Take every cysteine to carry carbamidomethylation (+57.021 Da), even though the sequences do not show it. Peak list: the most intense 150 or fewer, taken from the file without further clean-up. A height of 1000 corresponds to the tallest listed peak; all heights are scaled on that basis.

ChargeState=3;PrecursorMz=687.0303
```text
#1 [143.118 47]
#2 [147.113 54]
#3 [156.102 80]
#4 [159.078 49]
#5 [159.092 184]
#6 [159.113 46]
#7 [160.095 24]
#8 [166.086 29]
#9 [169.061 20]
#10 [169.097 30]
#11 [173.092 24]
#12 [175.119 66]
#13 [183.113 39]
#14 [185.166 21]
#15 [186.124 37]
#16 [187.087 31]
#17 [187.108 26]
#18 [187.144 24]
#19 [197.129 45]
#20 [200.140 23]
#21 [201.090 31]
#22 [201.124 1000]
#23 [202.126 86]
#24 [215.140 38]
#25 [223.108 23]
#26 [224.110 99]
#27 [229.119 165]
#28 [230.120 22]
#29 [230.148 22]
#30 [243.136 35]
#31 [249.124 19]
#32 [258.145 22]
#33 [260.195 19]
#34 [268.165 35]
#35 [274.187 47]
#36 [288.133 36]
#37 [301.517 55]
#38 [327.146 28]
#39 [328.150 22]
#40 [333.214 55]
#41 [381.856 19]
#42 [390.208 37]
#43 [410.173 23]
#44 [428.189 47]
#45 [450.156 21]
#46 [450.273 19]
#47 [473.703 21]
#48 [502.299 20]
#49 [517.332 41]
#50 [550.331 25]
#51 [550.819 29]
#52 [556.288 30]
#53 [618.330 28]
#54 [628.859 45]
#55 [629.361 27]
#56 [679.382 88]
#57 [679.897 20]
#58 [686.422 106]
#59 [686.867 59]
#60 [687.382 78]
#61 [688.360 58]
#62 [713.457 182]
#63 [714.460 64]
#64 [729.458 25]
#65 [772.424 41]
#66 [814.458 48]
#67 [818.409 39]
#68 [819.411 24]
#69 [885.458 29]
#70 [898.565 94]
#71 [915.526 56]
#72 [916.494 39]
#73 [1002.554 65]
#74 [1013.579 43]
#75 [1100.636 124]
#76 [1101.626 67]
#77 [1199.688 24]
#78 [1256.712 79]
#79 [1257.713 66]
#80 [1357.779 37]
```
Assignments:
147.113 → y1
159.078 → int(GT)
159.092 → immonium W
159.113 → int(VS-CO)
160.095 → immonium W M+1
169.097 → int(VS-H2O)
186.124 → int(GK)
187.108 → int(VS)
197.129 → int(PV)
201.124 → a2
202.126 → a2 M+1
215.140 → y4-NH3^2
229.119 → b2
230.120 → b2 M+1
258.145 → int(TGV)
268.165 → int(PVA)
288.133 → int(TW)
333.214 → y3
517.332 → y5
550.819 → y11^2
628.859 → y13^2
629.361 → y13^2 M+1
679.382 → y14^2
713.457 → y7
714.460 → y7 M+1
772.424 → y15^2
898.565 → y9
1013.579 → y10
1100.636 → y11
1199.688 → y12
1256.712 → y13
1257.713 → y13 M+1
1357.779 → y14
Match: DIEGTWTGVSDGKPVALSVK
How sure: 0.99
Mods: none
Molecular formula: C91H147N23O31
Precursor error: +2.8 ppm
Share of listed intensity explained: 62%
Order not fixed by the main ion series: D1-I2, E3-T5, G12-K13, P14-V15, A16-L17, S18-V19

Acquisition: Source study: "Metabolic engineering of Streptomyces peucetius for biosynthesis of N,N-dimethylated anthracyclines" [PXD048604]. The sample was taken from Streptomyces peucetius subsp. caesius. Enzymatic digestion was performed using trypsin. Fragment spectra were generated by HCD and measured on Q Exactive HF.